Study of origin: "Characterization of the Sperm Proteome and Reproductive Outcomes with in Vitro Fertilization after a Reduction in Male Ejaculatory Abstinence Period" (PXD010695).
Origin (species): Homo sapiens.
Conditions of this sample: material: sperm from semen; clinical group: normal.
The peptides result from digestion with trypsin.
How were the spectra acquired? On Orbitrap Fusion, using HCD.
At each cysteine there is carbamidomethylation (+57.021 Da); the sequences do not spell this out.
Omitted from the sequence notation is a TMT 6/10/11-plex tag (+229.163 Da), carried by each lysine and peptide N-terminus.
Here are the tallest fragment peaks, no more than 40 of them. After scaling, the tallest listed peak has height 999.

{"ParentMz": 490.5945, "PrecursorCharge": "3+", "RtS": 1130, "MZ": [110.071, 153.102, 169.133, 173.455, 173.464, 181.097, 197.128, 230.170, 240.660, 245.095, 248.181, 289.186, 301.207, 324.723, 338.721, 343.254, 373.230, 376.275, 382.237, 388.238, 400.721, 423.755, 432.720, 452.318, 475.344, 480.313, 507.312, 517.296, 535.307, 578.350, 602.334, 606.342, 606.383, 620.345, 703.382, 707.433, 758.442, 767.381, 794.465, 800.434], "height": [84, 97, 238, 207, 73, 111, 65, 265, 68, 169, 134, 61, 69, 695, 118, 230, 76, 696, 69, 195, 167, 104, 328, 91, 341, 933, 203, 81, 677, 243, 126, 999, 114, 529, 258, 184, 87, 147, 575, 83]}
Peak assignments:
ion	m/z
cleaved tag	230.170
internal PM(+15.99)	245.095
b1	301.207
y1	376.275
b2	388.238
y5-CH4SO^2+	400.721
y5^2+	432.720
a3	507.312
b3-H2O	517.296
b3	535.307
a4	578.350
y3-H2O	602.334
b4	606.342
y3	620.345
y4-CH4SO	703.382
y4	767.381
y5-CH4SO	800.434
Match: ASFAPM(+15.99)EDK
Chance of being right: 99%
Chemical formula: C59[13C]8H106N12[15N]2O20S
Monoisotopic mass: 1468.7638 Da
Precursor mass error: -1.4 ppm
Intensity explained: 52%
Bond coverage: 7 of 8
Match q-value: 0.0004
Precursor neutral mass: 1468.762 Da
Order not fixed by the main ion series: E7-D8